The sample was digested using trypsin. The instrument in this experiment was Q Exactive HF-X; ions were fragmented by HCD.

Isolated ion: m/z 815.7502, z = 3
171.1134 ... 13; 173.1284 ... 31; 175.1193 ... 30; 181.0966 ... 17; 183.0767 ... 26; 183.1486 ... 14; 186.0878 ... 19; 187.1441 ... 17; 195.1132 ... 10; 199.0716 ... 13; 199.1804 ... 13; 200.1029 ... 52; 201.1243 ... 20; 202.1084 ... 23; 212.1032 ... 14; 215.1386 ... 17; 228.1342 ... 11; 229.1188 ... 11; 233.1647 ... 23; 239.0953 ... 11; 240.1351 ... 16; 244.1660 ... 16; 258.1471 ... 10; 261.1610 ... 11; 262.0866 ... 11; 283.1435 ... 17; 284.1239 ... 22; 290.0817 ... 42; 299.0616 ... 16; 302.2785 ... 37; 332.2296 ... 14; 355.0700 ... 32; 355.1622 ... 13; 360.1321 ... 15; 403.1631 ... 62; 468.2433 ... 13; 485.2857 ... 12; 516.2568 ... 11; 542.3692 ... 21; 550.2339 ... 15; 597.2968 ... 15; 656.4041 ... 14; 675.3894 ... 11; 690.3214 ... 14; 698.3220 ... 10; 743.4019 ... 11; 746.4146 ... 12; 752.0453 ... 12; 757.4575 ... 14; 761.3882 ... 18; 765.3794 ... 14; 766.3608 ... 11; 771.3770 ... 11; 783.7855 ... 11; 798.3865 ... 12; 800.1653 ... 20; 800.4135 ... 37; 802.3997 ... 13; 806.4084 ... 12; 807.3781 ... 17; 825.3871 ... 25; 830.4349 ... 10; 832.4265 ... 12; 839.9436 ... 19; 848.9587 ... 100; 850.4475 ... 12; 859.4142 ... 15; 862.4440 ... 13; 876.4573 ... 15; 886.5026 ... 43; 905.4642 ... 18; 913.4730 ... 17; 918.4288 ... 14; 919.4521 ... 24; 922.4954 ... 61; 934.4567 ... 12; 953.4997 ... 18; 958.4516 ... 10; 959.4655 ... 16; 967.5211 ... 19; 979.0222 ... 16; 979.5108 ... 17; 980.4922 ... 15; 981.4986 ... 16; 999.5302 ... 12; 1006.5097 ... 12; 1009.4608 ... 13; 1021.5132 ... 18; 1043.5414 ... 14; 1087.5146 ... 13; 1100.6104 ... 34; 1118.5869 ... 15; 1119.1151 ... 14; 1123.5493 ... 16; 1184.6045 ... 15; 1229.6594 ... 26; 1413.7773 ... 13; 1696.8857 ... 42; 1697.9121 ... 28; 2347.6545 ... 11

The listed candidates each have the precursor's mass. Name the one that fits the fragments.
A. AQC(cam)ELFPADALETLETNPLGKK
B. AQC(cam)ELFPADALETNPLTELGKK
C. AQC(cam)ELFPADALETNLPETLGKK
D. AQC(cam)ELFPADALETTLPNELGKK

Candidate A, AQC(cam)ELFPADALETLETNPLGKK. b and y ions matched in the spectrum: 15 for A, 11 for B, 11 for C and 11 for D.

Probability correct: 0.99
Fragment ions: y16^2 (848.96) | C(cam)EL internal (403.16) | y17^2 (922.50) | b2 (200.10) | y8 (886.50) | y16 (1696.89) | y10 (1100.61) | y11 (1229.66) | b2-NH3 (183.08) | PAD internal (284.12) | y5 (542.37) | y16-H2O^2 (839.94) | y17-H2O^2 (913.47) | y18^2 (979.02) | C(cam)ELF internal (550.23) | b3 (360.13) | y7 (757.46) | y19^2 (1043.54) | y3 (332.23) | y6 (656.40) | PADA internal (355.16) | PADAL internal (468.24) | y13 (1413.78)